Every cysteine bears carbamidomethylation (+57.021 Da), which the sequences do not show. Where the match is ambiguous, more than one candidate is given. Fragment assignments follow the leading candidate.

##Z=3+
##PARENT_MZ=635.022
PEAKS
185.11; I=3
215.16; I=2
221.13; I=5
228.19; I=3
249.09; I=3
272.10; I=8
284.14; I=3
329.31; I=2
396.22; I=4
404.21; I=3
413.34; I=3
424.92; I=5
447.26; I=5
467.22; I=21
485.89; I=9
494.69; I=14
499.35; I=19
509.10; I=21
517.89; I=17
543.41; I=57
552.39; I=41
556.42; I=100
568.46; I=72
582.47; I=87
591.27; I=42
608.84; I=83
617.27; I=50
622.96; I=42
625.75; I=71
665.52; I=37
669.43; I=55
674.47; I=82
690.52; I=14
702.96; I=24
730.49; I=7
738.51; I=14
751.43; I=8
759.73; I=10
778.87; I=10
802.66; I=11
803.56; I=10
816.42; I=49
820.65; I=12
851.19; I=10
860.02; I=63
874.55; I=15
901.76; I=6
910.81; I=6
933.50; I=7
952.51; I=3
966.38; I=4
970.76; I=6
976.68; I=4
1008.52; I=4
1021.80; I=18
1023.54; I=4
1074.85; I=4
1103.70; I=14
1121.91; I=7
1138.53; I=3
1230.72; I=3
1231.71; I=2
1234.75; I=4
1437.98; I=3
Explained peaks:
185.11	y1
272.10	y2
499.35	y4
556.42	y5
669.43	y6
970.76	y9
485.89	y9^2
820.65	b7
933.50	b8
467.22	b8^2
517.89	b9^2
1234.75	b11
674.47	b12^2
759.73	b14^2
816.42	b15^2
860.02	b16^2
952.51	y9-18
874.55	y16-18^2
509.10	b9-18^2
1103.70	b10-18
552.39	b10-18^2
608.84	b11-18^2
665.52	b12-18^2
851.19	b16-18^2
702.96	b13^2 or y13-18^2
Sequence: HITEPLELTSLLGNISR[Label:13C(6)15N(4)] [0.99]
Calculated mass: 1902.0450 Da
Cleavages seen: 9 of 16
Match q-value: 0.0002
Organism: Staphylococcus aureus
Precursor neutral mass: 1902.044 Da
Order not fixed by the main ion series: H1-E7, S10-L11

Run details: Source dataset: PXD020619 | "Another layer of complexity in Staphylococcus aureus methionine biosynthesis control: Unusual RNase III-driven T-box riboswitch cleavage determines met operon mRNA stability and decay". This one is from Staphylococcus aureus subsp. aureus str. Newman. The peptides result from digestion with trypsin. Fragment tolerance: 0.5 m/z.